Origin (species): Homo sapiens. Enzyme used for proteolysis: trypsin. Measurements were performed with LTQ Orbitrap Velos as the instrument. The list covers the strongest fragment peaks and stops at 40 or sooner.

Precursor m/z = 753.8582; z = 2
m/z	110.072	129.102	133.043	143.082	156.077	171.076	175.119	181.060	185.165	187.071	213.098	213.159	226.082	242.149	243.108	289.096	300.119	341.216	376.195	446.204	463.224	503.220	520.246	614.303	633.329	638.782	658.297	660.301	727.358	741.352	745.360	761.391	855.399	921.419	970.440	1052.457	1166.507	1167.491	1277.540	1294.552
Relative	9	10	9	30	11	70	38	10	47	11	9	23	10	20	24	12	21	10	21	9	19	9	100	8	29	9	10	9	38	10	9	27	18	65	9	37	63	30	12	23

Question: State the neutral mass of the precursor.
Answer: Result 1505.702 Da; calc: (m/z − 1.00728) × 2.

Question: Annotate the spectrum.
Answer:
y5	520.246
y8	921.419
y10	1166.507
a2	185.165
y1	175.119
y9	1052.457
y6	633.329
y7	761.391
int(QN)	243.108
y11	1294.552
b2	213.159
y3	376.195
int(LQ)	242.149
y4	463.224
y11-NH3	1277.540
int(C(+57.02)Q)	289.096
b3	341.216
y4-NH3	446.204
Imm-C(cam)	133.043
y5-NH3	503.220
y11-H2O²⁺	638.782
b8-NH3	970.440

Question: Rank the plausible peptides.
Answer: VLQNMC(+57.02)QIGSSNR - high

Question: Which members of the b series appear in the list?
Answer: b2 and b3.